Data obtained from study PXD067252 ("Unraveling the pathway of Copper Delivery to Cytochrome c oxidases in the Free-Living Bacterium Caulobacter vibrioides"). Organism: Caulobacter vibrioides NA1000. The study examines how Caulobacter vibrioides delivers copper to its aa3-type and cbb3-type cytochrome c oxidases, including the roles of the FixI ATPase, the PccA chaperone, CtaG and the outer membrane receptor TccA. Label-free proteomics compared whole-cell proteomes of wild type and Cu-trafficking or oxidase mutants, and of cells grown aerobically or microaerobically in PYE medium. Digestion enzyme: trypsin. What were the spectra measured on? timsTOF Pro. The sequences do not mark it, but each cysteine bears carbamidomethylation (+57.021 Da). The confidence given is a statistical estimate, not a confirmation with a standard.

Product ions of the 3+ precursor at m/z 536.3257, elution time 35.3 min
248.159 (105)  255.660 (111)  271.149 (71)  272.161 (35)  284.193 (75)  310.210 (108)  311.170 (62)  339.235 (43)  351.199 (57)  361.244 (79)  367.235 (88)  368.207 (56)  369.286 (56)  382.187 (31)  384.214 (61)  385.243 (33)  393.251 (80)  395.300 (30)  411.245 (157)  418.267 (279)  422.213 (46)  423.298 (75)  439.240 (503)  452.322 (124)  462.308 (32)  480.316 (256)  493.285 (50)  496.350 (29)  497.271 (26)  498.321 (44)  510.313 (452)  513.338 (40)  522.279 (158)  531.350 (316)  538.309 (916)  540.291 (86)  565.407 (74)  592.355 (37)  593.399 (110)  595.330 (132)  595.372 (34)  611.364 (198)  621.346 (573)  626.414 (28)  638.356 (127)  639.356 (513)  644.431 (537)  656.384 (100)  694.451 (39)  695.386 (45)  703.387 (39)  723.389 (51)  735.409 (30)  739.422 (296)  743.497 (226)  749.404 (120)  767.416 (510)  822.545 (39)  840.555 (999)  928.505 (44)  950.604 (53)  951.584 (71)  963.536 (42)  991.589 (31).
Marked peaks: y8 at 840.555 | b6 at 538.309 | b7-H2O at 621.346 | y6 at 644.431 | b7 at 639.356 | b8 at 767.416 | b5 at 439.240 | a6 at 510.313 | y5 at 531.350 | a8 at 739.422 | y4 at 418.267 | internal-PVLLG at 480.316 | y7 at 743.497 | a7 at 611.364 | a5 at 411.245 | b8-H2O at 749.404 | internal-PVLLGI at 593.399 | internal-PVL at 310.210 | y2 at 248.159 | y3 at 361.244 | internal-PVLL at 423.298 | b3 at 271.149 | y9-NH3 at 951.584 | b8²⁺ at 384.214 | b4 at 368.207 | y9-H2O at 950.604 | b5-NH3 at 422.213 | b10 at 963.536 | y5-H2O at 513.338 | y8-H2O at 822.545 | internal-AVT at 272.161 | internal-LGIT at 385.243 | y6-H2O at 626.414 | internal-PAVTQ at 497.271
Sequences that fit:
1. GGRPAVTQPVLLGITK (confident, 99%)
Mods: none | Precursor error: -0.8 ppm | Cleavages seen: 12 of 15 | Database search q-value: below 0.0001 | Source protein: DNA-directed RNA polymerase subunit beta' (rpoC, Q9AAU1) | Species: Caulobacter vibrioides | Stretches of unproven order: G1-R3, T15-K16